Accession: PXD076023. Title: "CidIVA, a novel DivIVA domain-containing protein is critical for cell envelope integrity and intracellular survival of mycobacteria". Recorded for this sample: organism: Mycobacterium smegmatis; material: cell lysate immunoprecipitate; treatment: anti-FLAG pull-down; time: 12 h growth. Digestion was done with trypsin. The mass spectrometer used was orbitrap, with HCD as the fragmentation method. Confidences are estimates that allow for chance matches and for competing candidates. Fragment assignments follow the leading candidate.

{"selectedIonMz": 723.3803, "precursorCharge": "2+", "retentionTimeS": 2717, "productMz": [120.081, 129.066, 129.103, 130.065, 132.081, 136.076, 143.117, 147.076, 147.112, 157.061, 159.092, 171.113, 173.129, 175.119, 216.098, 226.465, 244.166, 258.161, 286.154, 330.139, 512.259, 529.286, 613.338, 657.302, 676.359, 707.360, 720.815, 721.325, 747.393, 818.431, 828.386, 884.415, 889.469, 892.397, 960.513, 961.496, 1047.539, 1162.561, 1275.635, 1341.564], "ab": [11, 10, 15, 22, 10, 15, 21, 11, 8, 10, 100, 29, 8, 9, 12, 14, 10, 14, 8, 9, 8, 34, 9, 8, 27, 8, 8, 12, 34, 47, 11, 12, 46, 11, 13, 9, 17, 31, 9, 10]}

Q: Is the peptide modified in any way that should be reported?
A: None.

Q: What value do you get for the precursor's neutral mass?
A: Evaluating 2 × (m/z − 1.00728) gives 1444.746 Da.

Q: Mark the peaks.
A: {"175.119": "y1", "529.286": "y4", "676.359": "y5", "747.393": "y6", "818.431": "y7", "889.469": "y8", "960.513": "y9", "1047.539": "y10", "1162.561": "y11", "1275.635": "y12", "171.113": "b2", "512.259": "y4-NH3", "143.117": "a2", "120.081": "immonium F", "159.092": "immonium W"}

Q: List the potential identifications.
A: {"AVIDSAAAAFPAWR": "very high, 99%"}